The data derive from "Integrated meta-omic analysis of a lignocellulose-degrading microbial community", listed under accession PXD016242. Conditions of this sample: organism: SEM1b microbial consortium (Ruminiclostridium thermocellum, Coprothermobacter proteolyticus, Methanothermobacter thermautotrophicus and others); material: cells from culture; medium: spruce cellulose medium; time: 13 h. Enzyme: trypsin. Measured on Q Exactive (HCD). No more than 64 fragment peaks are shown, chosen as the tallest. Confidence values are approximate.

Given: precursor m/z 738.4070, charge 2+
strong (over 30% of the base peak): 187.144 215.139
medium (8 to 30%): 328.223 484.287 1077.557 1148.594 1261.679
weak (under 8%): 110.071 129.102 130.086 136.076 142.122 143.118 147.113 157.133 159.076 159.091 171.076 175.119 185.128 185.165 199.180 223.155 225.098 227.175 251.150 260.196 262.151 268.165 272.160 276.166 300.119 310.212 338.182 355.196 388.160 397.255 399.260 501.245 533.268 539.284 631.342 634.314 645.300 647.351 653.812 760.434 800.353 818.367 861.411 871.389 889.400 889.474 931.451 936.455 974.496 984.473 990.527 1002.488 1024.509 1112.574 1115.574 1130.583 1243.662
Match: TILASTELYSHIK (99%)
Modifications: none
Chemical formula: C67H110N16O21
Theoretical neutral mass: 1474.8031 Da
Intensity explained: 86%
Backbone bonds with an ion: 11 of 12
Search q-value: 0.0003
Protein's organism: Coprothermobacter proteolyticus
Neutral mass: 1474.799 Da
Labelled peaks:
- imm(H), 110.071
- y1-H2O, 129.102
- y1-NH3, 130.086
- imm(Y), 136.076
- y1, 147.113
- int(LA-CO), 157.133
- int(AS), 159.076
- int(LA), 185.128
- a2, 187.144
- int(IL-CO), 199.180
- b2, 215.139
- int(HI-CO), 223.155
- int(SH), 225.098
- int(IL), 227.175
- int(HI), 251.150
- y2, 260.196
- int(LAS), 272.160
- b3-H2O, 310.212
- b3, 328.223
- int(SHI), 338.182
- int(YSH), 388.160
- y3, 397.255
- b4, 399.260
- y4, 484.287
- int(LYSH), 501.245
- y9(2+), 539.284
- y11(2+), 631.342
- y5, 647.351
- y6, 760.434
- y7, 889.474
- y8, 990.527
- y9, 1077.557
- y10-H2O, 1130.583
- y10, 1148.594
- y11-H2O, 1243.662
- y11, 1261.679